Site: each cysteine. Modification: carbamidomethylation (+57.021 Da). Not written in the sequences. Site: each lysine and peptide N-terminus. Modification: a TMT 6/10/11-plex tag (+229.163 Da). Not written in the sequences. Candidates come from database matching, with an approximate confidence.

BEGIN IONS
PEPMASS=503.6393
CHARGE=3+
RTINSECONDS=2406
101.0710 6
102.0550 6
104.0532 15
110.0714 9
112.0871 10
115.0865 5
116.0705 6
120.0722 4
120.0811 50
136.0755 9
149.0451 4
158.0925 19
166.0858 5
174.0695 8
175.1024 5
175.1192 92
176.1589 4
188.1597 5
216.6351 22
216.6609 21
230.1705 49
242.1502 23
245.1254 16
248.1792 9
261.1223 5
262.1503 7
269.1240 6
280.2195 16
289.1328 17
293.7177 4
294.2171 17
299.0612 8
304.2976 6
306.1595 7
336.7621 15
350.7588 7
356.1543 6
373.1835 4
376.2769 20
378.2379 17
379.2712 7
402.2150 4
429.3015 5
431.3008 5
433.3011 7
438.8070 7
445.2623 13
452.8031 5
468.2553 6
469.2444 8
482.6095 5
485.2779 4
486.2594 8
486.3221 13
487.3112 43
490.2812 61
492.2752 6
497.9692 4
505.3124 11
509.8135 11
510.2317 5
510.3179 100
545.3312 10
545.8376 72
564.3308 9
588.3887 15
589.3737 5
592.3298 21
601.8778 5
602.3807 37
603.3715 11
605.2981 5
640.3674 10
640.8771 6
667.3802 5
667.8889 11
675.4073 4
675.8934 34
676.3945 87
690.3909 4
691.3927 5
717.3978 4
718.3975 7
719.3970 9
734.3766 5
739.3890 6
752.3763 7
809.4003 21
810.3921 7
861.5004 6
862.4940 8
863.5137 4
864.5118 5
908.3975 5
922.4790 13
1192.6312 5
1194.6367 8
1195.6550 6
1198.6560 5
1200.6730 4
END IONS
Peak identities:
- y1 +R, 175.12
- y2 +M, 306.16
- y4 +AI, 490.28
- y6 +FD, 752.38
- y7 +G, 809.40
- y8 +I, 922.48
- b1²⁺ +K, 294.22
- b2²⁺ +I, 350.76
- b3²⁺ +G, 379.27
- b4²⁺ +F, 452.80
- b5²⁺ +D, 510.32
- b6²⁺ +A, 545.84
- b7²⁺ +I, 602.38
- b8²⁺ +M, 667.89
- y1-NH3, 158.09
- y2-NH3, 289.13
- y3-NH3, 402.22
- y6-H2O, 734.38
- p-NH3³⁺, 497.97
- imm. M, 104.05
- imm. R-NH3, 112.09
- imm. F, 120.08
- tag ion, 230.17
Interpretation: KIGFDAIMR
Certainty: 99%
Also possible: n/a
Mods: only the fixed ones
Calculated monoisotopic mass: 1507.8951 Da
Mass error: +0.7 ppm
Explained intensity: 45%
Cleavages seen: 8 of 8
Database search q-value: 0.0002
Measured neutral mass: 1507.896 Da

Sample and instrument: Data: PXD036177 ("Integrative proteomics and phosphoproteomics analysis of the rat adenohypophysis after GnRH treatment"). The sample comes from Rattus norvegicus. Conditions of this sample: material: adenohypophysis; multiplexed conditions: negative control and GnRH (gonadorelin) treated. The digesting enzyme was trypsin. The instrument was Q Exactive HF, and the fragmentation method was HCD.